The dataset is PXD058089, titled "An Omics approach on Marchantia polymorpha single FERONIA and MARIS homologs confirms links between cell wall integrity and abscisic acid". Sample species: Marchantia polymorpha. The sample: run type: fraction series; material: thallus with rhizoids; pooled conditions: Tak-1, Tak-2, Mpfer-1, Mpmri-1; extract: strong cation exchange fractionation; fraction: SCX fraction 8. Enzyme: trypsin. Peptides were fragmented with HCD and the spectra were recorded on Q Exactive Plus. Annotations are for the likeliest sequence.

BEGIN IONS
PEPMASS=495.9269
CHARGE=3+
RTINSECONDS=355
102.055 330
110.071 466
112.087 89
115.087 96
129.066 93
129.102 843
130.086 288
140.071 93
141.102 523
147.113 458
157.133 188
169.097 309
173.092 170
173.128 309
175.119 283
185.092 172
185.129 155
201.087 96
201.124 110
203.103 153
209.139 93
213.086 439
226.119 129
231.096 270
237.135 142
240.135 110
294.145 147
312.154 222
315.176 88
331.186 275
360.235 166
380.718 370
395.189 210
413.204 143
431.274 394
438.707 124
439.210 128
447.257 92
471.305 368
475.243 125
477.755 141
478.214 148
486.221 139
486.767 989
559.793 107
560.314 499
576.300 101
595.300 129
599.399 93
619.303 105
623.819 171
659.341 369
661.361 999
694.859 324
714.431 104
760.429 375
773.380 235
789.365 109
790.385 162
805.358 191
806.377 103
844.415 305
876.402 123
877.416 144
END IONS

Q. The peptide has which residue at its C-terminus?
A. K (lysine).

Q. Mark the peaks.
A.
* 147.113 = y1 +K
* 471.305 = y4 +PAR
* 599.399 = y5 +K
* 714.431 = y6 +D
* 559.793 = y10^2
* 623.819 = y12^2 +GA
* 659.341 = y13^2 +A
* 694.859 = y14^2 +A
* 169.097 = b2 +PA
* 240.135 = b3 +A
* 129.102 = y1-H2O
* 130.086 = y1-NH3
* 141.102 = a2
* 112.087 = imm. R-NH3

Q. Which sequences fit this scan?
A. PAAGASTTDDKPARK (99%)

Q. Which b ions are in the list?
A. b2 and b3.

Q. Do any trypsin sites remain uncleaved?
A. Missed cleavages: 1; C-terminal to R14.